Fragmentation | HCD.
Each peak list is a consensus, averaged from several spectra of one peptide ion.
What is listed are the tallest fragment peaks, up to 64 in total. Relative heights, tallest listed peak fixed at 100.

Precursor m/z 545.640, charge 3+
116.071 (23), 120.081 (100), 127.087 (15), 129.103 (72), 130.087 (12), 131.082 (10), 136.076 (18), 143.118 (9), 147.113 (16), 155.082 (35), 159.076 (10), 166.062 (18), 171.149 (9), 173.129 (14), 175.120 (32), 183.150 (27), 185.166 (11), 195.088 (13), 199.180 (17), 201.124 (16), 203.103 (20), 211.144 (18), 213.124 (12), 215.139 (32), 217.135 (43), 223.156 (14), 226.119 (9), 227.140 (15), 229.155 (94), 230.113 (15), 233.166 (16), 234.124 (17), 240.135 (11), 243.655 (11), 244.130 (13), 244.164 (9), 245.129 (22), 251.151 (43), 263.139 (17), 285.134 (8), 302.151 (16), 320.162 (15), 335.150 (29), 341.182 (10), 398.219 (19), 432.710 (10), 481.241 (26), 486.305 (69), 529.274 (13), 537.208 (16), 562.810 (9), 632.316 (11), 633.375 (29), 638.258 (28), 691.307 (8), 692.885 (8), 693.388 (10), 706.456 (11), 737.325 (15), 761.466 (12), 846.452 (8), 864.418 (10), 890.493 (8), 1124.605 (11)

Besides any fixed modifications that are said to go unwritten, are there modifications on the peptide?
Negative.

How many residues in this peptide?
Length: 13 residues.

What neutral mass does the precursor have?
1633.898 Da [(m/z − 1.00728) × 3].

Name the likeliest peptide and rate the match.
LHFISFEKFPLTR
Match probability: 99%

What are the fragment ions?
120.081 imm(F)
486.305 y4
251.151 b2
175.120 y1
633.375 y5
398.219 b3
223.156 a2
761.466 y6
243.655 y4++
1124.605 y9
693.388 y11++ 13C
562.810 y9++
692.885 y11++

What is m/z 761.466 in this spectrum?
It is y6 at m/z 761.466: the last 6 residues (KFPLTR), charge 1+.

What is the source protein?
tRNA 5-methylaminomethyl-2-thiouridine biosynthesis bifunctional protein MnmC (mnmC, P77182), residues 95 to 107.

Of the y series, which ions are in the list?
y1, y4, y5, y6, y9 and y11.